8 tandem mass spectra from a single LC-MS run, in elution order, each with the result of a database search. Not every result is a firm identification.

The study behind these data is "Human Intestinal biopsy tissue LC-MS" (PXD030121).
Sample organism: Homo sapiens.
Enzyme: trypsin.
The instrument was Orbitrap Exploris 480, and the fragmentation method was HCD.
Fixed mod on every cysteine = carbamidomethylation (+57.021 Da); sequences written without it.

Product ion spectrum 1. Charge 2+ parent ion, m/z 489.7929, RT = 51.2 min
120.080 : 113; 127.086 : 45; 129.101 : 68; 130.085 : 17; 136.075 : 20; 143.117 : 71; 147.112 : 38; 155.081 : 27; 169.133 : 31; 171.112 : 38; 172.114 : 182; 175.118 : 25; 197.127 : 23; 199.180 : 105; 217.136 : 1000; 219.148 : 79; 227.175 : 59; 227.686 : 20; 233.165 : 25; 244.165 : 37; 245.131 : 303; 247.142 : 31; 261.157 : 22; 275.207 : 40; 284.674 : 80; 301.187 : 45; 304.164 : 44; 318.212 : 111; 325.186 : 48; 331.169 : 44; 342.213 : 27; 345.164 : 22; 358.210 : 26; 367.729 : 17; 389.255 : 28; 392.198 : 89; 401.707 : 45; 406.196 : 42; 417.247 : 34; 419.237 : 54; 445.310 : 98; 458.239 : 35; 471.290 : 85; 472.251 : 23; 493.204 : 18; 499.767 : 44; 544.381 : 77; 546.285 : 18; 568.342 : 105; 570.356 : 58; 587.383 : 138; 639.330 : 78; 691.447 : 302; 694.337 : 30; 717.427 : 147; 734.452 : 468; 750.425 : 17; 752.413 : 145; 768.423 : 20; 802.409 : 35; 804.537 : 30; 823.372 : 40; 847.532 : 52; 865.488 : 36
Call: MIFVGIK(carb)K, probability 80%; something else, probability 20%
Measured neutral mass: 977.571 Da
Explained peaks:
120.080 : 113 (imm. F); 127.086 : 45 (unknown); 129.101 : 68 (y1-H2O); 130.085 : 17 (y1-NH3); 136.075 : 20 (unknown); 143.117 : 71 (internal-GI-CO); 147.112 : 38 (y1); 155.081 : 27 (unknown); 169.133 : 31 (unknown); 171.112 : 38 (internal-GI); 172.114 : 182 (unknown); 175.118 : 25 (unknown); 197.127 : 23 (unknown); 199.180 : 105 (unknown); 217.136 : 1000 (a2); 219.148 : 79 (internal-FV-CO); 227.175 : 59 (unknown); 227.686 : 20 (unknown); 233.165 : 25 (internal-IF-CO); 244.165 : 37 (unknown); 245.131 : 303 (b2); 247.142 : 31 (internal-FV); 261.157 : 22 (internal-IF); 275.207 : 40 (unknown); 284.674 : 80 (unknown); 301.187 : 45 (y2-NH3); 304.164 : 44 (internal-FVG); 318.212 : 111 (y2); 325.186 : 48 (unknown); 331.169 : 44 (unknown); 342.213 : 27 (internal-GIK(carb)); 345.164 : 22 (unknown); 358.210 : 26 (unknown); 367.729 : 17 (y6++); 389.255 : 28 (unknown); 392.198 : 89 (b3); 401.707 : 45 (unknown); 406.196 : 42 (unknown); 417.247 : 34 (internal-IFVG); 419.237 : 54 (unknown); 445.310 : 98 (unknown); 458.239 : 35 (unknown); 471.290 : 85 (y4-NH3); 472.251 : 23 (unknown); 493.204 : 18 (unknown); 499.767 : 44 (unknown); 544.381 : 77 (unknown); 546.285 : 18 (unknown); 568.342 : 105 (unknown); 570.356 : 58 (y5-NH3); 587.383 : 138 (y5); 639.330 : 78 (unknown); 691.447 : 302 (unknown); 694.337 : 30 (unknown); 717.427 : 147 (y6-NH3); 734.452 : 468 (y6); 750.425 : 17 (unknown); 752.413 : 145 (unknown); 768.423 : 20 (unknown); 802.409 : 35 (unknown); 804.537 : 30 (unknown); 823.372 : 40 (unknown); 847.532 : 52 (y7); 865.488 : 36 (unknown)

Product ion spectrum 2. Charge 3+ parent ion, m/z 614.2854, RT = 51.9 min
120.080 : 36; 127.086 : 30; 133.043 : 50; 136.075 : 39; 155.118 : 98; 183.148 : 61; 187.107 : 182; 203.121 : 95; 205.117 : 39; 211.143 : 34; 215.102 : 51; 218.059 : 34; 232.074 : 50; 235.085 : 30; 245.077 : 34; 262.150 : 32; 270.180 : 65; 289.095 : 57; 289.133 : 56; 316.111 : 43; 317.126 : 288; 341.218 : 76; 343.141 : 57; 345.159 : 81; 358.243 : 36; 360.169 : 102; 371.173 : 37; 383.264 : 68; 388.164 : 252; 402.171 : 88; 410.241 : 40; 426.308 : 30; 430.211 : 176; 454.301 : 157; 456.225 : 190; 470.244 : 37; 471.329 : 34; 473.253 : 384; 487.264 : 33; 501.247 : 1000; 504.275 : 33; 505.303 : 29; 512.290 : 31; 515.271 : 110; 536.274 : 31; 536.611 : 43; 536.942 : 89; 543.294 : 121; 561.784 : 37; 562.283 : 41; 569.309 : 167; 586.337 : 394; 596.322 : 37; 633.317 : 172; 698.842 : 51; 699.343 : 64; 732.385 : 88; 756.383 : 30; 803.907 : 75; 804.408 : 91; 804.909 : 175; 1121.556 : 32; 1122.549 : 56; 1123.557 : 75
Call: DVDEAYMNK(carb)VELESR, probability 30%; something else, probability 70%
Measured neutral mass: 1839.834 Da
Explained peaks:
120.080 : 36 (unknown); 127.086 : 30 (unknown); 133.043 : 50 (unknown); 136.075 : 39 (imm. Y); 155.118 : 98 (unknown); 183.148 : 61 (unknown); 187.107 : 182 (a2); 203.121 : 95 (unknown); 205.117 : 39 (unknown); 211.143 : 34 (unknown); 215.102 : 51 (b2); 218.059 : 34 (unknown); 232.074 : 50 (unknown); 235.085 : 30 (unknown); 245.077 : 34 (unknown); 262.150 : 32 (y2); 270.180 : 65 (unknown); 289.095 : 57 (unknown); 289.133 : 56 (unknown); 316.111 : 43 (unknown); 317.126 : 288 (unknown); 341.218 : 76 (unknown); 343.141 : 57 (unknown); 345.159 : 81 (unknown); 358.243 : 36 (unknown); 360.169 : 102 (unknown); 371.173 : 37 (unknown); 383.264 : 68 (unknown); 388.164 : 252 (unknown); 402.171 : 88 (unknown); 410.241 : 40 (unknown); 426.308 : 30 (unknown); 430.211 : 176 (unknown); 454.301 : 157 (unknown); 456.225 : 190 (unknown); 470.244 : 37 (unknown); 471.329 : 34 (unknown); 473.253 : 384 (unknown); 487.264 : 33 (unknown); 501.247 : 1000 (unknown); 504.275 : 33 (y4); 505.303 : 29 (unknown); 512.290 : 31 (unknown); 515.271 : 110 (unknown); 536.274 : 31 (unknown); 536.611 : 43 (unknown); 536.942 : 89 (unknown); 543.294 : 121 (unknown); 561.784 : 37 (unknown); 562.283 : 41 (unknown); 569.309 : 167 (unknown); 586.337 : 394 (unknown); 596.322 : 37 (unknown); 633.317 : 172 (y5); 698.842 : 51 (unknown); 699.343 : 64 (unknown); 732.385 : 88 (y6); 756.383 : 30 (unknown); 803.907 : 75 (unknown); 804.408 : 91 (unknown); 804.909 : 175 (unknown); 1121.556 : 32 (unknown); 1122.549 : 56 (unknown); 1123.557 : 75 (unknown)

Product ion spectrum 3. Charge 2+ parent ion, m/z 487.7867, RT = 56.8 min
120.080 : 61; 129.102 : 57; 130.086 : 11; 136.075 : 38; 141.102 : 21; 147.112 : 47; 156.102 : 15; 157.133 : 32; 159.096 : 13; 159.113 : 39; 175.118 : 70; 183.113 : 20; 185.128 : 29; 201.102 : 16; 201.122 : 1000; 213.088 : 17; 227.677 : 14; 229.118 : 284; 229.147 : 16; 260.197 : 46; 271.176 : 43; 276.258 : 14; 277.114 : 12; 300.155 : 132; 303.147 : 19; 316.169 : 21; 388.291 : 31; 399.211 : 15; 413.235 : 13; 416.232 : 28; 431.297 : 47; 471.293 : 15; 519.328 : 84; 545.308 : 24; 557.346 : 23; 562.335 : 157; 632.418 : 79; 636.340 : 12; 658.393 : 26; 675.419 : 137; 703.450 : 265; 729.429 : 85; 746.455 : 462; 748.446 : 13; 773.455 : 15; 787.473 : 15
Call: DIALMK(carb)LK, probability 90%
Explained intensity: 73%
Measured neutral mass: 973.559 Da
Explained peaks:
120.080 : 61 (unknown); 129.102 : 57 (y1-H2O); 130.086 : 11 (y1-NH3); 136.075 : 38 (unknown); 141.102 : 21 (unknown); 147.112 : 47 (y1); 156.102 : 15 (unknown); 157.133 : 32 (internal-IA-CO); 159.096 : 13 (unknown); 159.113 : 39 (unknown); 175.118 : 70 (unknown); 183.113 : 20 (unknown); 185.128 : 29 (internal-IA); 201.102 : 16 (unknown); 201.122 : 1000 (a2); 213.088 : 17 (unknown); 227.677 : 14 (unknown); 229.118 : 284 (b2); 229.147 : 16 (unknown); 260.197 : 46 (y2); 271.176 : 43 (unknown); 276.258 : 14 (unknown); 277.114 : 12 (unknown); 300.155 : 132 (b3); 303.147 : 19 (internal-MK(carb)); 316.169 : 21 (internal-ALM); 388.291 : 31 (unknown); 399.211 : 15 (unknown); 413.235 : 13 (b4); 416.232 : 28 (internal-LMK(carb)); 431.297 : 47 (y3); 471.293 : 15 (unknown); 519.328 : 84 (unknown); 545.308 : 24 (y4-NH3); 557.346 : 23 (unknown); 562.335 : 157 (y4); 632.418 : 79 (unknown); 636.340 : 12 (unknown); 658.393 : 26 (y5-NH3); 675.419 : 137 (y5); 703.450 : 265 (unknown); 729.429 : 85 (y6-NH3); 746.455 : 462 (y6); 748.446 : 13 (unknown); 773.455 : 15 (unknown); 787.473 : 15 (unknown)

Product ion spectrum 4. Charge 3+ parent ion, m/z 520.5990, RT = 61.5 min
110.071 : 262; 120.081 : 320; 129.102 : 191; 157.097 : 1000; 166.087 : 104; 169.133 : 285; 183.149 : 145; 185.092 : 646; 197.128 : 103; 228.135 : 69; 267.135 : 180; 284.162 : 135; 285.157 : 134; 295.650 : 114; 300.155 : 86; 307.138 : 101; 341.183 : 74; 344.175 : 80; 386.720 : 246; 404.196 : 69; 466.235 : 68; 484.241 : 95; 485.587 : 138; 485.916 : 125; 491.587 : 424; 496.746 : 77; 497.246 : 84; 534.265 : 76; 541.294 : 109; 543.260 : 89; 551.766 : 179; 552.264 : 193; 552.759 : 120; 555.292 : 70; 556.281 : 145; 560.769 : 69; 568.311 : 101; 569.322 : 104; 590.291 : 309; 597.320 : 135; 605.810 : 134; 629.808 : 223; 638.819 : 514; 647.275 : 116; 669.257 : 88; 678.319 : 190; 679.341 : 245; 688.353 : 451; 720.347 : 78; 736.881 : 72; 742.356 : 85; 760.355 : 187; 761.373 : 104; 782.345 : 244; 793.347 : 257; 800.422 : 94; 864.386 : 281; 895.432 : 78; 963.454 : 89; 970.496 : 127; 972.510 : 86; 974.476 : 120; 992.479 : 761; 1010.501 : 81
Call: SPLDAIVADGT(-h2o)AEYR, probability 55%; SPLDAIVADGTAE(-h2o)YR, probability 25%; something else, probability 20%
Measured neutral mass: 1558.775 Da
Explained peaks for the first candidate:
110.071 : 262 (unknown); 120.081 : 320 (unknown); 129.102 : 191 (unknown); 157.097 : 1000 (a2); 166.087 : 104 (unknown); 169.133 : 285 (unknown); 183.149 : 145 (unknown); 185.092 : 646 (b2); 197.128 : 103 (unknown); 228.135 : 69 (unknown); 267.135 : 180 (unknown); 284.162 : 135 (unknown); 285.157 : 134 (unknown); 295.650 : 114 (unknown); 300.155 : 86 (internal-LDA); 307.138 : 101 (unknown); 341.183 : 74 (unknown); 344.175 : 80 (unknown); 386.720 : 246 (unknown); 404.196 : 69 (unknown); 466.235 : 68 (b5-H2O); 484.241 : 95 (b5); 485.587 : 138 (unknown); 485.916 : 125 (unknown); 491.587 : 424 (y14+++); 496.746 : 77 (unknown); 497.246 : 84 (unknown); 534.265 : 76 (unknown); 541.294 : 109 (unknown); 543.260 : 89 (unknown); 551.766 : 179 (unknown); 552.264 : 193 (unknown); 552.759 : 120 (unknown); 555.292 : 70 (unknown); 556.281 : 145 (unknown); 560.769 : 69 (unknown); 568.311 : 101 (unknown); 569.322 : 104 (unknown); 590.291 : 309 (unknown); 597.320 : 135 (b6); 605.810 : 134 (unknown); 629.808 : 223 (unknown); 638.819 : 514 (unknown); 647.275 : 116 (unknown); 669.257 : 88 (unknown); 678.319 : 190 (y6); 679.341 : 245 (y13-H2O++); 688.353 : 451 (y13++); 720.347 : 78 (unknown); 736.881 : 72 (y14++); 742.356 : 85 (unknown); 760.355 : 187 (unknown); 761.373 : 104 (unknown); 782.345 : 244 (unknown); 793.347 : 257 (y7); 800.422 : 94 (unknown); 864.386 : 281 (y8); 895.432 : 78 (unknown); 963.454 : 89 (y9); 970.496 : 127 (unknown); 972.510 : 86 (unknown); 974.476 : 120 (unknown); 992.479 : 761 (unknown); 1010.501 : 81 (unknown)

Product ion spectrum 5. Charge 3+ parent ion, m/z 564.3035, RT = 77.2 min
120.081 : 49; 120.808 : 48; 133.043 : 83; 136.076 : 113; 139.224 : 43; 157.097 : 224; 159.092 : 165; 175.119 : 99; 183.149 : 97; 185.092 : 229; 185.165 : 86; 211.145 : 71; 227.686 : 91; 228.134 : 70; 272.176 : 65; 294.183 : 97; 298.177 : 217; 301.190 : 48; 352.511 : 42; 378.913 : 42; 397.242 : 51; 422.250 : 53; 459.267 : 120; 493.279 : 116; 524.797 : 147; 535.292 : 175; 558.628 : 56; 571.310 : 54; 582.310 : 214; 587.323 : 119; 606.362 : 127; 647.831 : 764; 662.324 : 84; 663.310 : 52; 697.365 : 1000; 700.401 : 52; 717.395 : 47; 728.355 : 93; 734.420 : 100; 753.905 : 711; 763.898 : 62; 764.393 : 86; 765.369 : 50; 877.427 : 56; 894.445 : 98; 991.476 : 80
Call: SPLVMDVLNIQGVQR, carrying a sodium ion in place of a proton (+21.982 Da) at an undetermined site, probability 90%
Measured neutral mass: 1689.889 Da
Explained peaks:
120.081 : 49 (unknown); 120.808 : 48 (unknown); 133.043 : 83 (unknown); 136.076 : 113 (unknown); 139.224 : 43 (unknown); 157.097 : 224 (a2); 159.092 : 165 (unknown); 175.119 : 99 (y1); 183.149 : 97 (internal-PL-CO); 185.092 : 229 (b2); 185.165 : 86 (unknown); 211.145 : 71 (internal-PL); 227.686 : 91 (unknown); 228.134 : 70 (internal-LN); 272.176 : 65 (unknown); 294.183 : 97 (unknown); 298.177 : 217 (b3); 301.190 : 48 (unknown); 352.511 : 42 (unknown); 378.913 : 42 (unknown); 397.242 : 51 (b4); 422.250 : 53 (unknown); 459.267 : 120 (y4); 493.279 : 116 (unknown); 524.797 : 147 (unknown); 535.292 : 175 (y14+++); 558.628 : 56 (p-NH3+++); 571.310 : 54 (unknown); 582.310 : 214 (y10++); 587.323 : 119 (y5); 606.362 : 127 (unknown); 647.831 : 764 (y11++); 662.324 : 84 (unknown); 663.310 : 52 (unknown); 697.365 : 1000 (y12++); 700.401 : 52 (unknown); 717.395 : 47 (unknown); 728.355 : 93 (unknown); 734.420 : 100 (unknown); 753.905 : 711 (y13++); 763.898 : 62 (unknown); 764.393 : 86 (unknown); 765.369 : 50 (unknown); 877.427 : 56 (unknown); 894.445 : 98 (unknown); 991.476 : 80 (unknown)

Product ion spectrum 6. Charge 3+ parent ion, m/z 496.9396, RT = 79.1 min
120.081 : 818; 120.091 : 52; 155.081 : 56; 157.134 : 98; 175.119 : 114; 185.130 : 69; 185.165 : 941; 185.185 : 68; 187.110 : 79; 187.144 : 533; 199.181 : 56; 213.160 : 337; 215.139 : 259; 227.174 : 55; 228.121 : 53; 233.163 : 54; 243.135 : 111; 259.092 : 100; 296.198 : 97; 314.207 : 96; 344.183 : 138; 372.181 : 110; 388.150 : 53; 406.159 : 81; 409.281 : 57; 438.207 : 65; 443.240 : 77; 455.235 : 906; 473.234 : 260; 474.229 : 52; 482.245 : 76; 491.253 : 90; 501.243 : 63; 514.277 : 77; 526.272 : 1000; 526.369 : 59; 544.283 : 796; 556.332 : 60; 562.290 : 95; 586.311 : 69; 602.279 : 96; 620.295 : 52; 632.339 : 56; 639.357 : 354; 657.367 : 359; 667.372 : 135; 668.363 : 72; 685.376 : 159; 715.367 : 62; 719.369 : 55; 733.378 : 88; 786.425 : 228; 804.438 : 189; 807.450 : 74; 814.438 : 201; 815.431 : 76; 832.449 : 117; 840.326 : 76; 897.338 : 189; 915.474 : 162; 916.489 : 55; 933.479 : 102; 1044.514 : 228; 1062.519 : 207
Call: no reliable match
Measured neutral mass: 1487.797 Da

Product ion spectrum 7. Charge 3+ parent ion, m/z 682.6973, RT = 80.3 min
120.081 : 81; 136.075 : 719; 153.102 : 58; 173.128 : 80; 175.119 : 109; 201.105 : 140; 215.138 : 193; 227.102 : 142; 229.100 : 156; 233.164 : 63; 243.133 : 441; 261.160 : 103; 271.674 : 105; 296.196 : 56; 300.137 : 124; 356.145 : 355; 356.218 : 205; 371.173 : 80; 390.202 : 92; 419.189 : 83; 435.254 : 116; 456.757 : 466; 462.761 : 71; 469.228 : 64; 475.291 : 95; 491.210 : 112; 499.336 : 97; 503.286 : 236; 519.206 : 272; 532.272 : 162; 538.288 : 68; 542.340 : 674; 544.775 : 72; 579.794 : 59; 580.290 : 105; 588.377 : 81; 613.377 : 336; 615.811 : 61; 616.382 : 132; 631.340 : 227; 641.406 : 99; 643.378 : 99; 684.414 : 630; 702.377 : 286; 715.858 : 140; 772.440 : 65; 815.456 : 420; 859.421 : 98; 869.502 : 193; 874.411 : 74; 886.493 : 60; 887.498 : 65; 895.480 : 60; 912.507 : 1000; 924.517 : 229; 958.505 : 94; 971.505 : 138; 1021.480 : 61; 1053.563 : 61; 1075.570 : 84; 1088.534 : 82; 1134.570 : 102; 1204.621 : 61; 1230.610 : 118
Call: LELFLPEEYPMAAPK(carb)VR, probability 90%
Explained intensity: 71%
Measured neutral mass: 2045.070 Da
Explained peaks:
120.081 : 81 (imm. F); 136.075 : 719 (imm. Y); 153.102 : 58 (unknown); 173.128 : 80 (unknown); 175.119 : 109 (y1); 201.105 : 140 (internal-PM-CO); 215.138 : 193 (a2); 227.102 : 142 (internal-PE); 229.100 : 156 (internal-PM); 233.164 : 63 (internal-LF-CO); 243.133 : 441 (b2); 261.160 : 103 (internal-LF); 271.674 : 105 (y4++); 296.196 : 56 (unknown); 300.137 : 124 (internal-PMA); 356.145 : 355 (internal-PEE); 356.218 : 205 (b3); 371.173 : 80 (internal-PMAA); 390.202 : 92 (internal-ELF); 419.189 : 83 (unknown); 435.254 : 116 (unknown); 456.757 : 466 (y8++); 462.761 : 71 (unknown); 469.228 : 64 (internal-LPEE); 475.291 : 95 (a4); 491.210 : 112 (unknown); 499.336 : 97 (unknown); 503.286 : 236 (b4); 519.206 : 272 (internal-PEEY); 532.272 : 162 (unknown); 538.288 : 68 (y9++); 542.340 : 674 (y4); 544.775 : 72 (unknown); 579.794 : 59 (unknown); 580.290 : 105 (unknown); 588.377 : 81 (unknown); 613.377 : 336 (y5); 615.811 : 61 (unknown); 616.382 : 132 (unknown); 631.340 : 227 (unknown); 641.406 : 99 (unknown); 643.378 : 99 (unknown); 684.414 : 630 (y6); 702.377 : 286 (unknown); 715.858 : 140 (y12++); 772.440 : 65 (unknown); 815.456 : 420 (y7); 859.421 : 98 (unknown); 869.502 : 193 (unknown); 874.411 : 74 (unknown); 886.493 : 60 (unknown); 887.498 : 65 (unknown); 895.480 : 60 (y8-NH3); 912.507 : 1000 (y8); 924.517 : 229 (unknown); 958.505 : 94 (unknown); 971.505 : 138 (b8); 1021.480 : 61 (unknown); 1053.563 : 61 (unknown); 1075.570 : 84 (y9); 1088.534 : 82 (unknown); 1134.570 : 102 (b9); 1204.621 : 61 (y10); 1230.610 : 118 (unknown)

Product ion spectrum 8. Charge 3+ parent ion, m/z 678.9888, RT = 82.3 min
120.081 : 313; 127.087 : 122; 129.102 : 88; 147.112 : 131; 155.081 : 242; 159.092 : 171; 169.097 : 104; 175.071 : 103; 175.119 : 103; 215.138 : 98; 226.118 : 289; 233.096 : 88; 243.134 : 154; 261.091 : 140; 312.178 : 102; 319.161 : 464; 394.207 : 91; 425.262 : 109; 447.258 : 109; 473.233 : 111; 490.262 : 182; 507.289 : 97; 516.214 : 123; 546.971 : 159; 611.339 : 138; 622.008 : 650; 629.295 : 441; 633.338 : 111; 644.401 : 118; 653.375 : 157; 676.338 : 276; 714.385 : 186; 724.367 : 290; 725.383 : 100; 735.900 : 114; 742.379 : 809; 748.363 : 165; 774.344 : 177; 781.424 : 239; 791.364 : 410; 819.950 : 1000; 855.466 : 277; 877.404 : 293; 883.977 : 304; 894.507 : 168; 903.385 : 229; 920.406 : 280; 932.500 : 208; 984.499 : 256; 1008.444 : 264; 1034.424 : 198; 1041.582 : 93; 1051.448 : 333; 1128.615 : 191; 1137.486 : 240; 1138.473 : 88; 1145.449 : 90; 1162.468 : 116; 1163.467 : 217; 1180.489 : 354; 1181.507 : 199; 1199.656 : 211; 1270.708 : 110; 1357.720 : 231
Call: MGPTELLIEMEDWK(carb)GDK, probability 90%
Explained intensity: 50%
Measured neutral mass: 2033.945 Da
Explained peaks:
120.081 : 313 (unknown); 127.087 : 122 (internal-GP-CO); 129.102 : 88 (y1-H2O); 147.112 : 131 (y1); 155.081 : 242 (internal-GP); 159.092 : 171 (imm. W); 169.097 : 104 (unknown); 175.071 : 103 (unknown); 175.119 : 103 (unknown); 215.138 : 98 (internal-EL-CO); 226.118 : 289 (unknown); 233.096 : 88 (internal-EM-CO); 243.134 : 154 (internal-EL); 261.091 : 140 (internal-EM); 312.178 : 102 (unknown); 319.161 : 464 (y3); 394.207 : 91 (unknown); 425.262 : 109 (unknown); 447.258 : 109 (unknown); 473.233 : 111 (y4-NH3); 490.262 : 182 (y4); 507.289 : 97 (unknown); 516.214 : 123 (b5); 546.971 : 159 (unknown); 611.339 : 138 (unknown); 622.008 : 650 (unknown); 629.295 : 441 (b6); 633.338 : 111 (unknown); 644.401 : 118 (unknown); 653.375 : 157 (unknown); 676.338 : 276 (y5); 714.385 : 186 (a7); 724.367 : 290 (b7-H2O); 725.383 : 100 (unknown); 735.900 : 114 (unknown); 742.379 : 809 (b7); 748.363 : 165 (unknown); 774.344 : 177 (y6-NH3); 781.424 : 239 (unknown); 791.364 : 410 (y6); 819.950 : 1000 (unknown); 855.466 : 277 (b8); 877.404 : 293 (unknown); 883.977 : 304 (unknown); 894.507 : 168 (unknown); 903.385 : 229 (y7-NH3); 920.406 : 280 (y7); 932.500 : 208 (unknown); 984.499 : 256 (b9); 1008.444 : 264 (unknown); 1034.424 : 198 (y8-NH3); 1041.582 : 93 (unknown); 1051.448 : 333 (y8); 1128.615 : 191 (unknown); 1137.486 : 240 (unknown); 1138.473 : 88 (unknown); 1145.449 : 90 (unknown); 1162.468 : 116 (y9-H2O); 1163.467 : 217 (y9-NH3); 1180.489 : 354 (y9); 1181.507 : 199 (unknown); 1199.656 : 211 (unknown); 1270.708 : 110 (unknown); 1357.720 : 231 (unknown)